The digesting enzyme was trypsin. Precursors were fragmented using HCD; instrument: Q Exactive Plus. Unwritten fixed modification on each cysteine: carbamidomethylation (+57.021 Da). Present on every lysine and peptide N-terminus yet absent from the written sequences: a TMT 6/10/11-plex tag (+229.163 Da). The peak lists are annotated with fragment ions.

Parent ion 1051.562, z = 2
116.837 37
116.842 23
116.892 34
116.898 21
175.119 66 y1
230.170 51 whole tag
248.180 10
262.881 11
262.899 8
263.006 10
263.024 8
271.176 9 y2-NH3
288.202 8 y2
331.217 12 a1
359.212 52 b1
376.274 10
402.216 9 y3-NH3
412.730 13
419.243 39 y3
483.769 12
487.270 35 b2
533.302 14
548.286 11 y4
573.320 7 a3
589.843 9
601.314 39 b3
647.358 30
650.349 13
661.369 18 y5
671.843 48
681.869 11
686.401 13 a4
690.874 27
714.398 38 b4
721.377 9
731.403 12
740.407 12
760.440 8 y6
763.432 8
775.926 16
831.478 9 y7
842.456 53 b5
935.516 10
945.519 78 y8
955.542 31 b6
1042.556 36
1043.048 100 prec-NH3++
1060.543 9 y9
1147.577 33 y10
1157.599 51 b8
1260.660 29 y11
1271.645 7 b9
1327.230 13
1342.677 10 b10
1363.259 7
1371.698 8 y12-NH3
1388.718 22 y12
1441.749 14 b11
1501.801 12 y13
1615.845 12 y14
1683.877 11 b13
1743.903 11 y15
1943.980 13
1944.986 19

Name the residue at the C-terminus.
It is arginine (R).

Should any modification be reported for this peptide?
No reportable modification.

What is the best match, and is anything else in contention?
EQNLQLSDNAVLEMIR
Confidence in the match: 99%
Competing matches: -

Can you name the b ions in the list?
b1, b2, b3, b4, b5, b6, b8, b9, b10, b11 and b13.

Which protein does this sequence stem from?
Lon protease (lon, A0ABX6NC79), residues 531 to 546.

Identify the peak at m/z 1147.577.
mz=1147.577; ion=y10; description=the last 10 residues (SDNAVLEMIR), charge 1+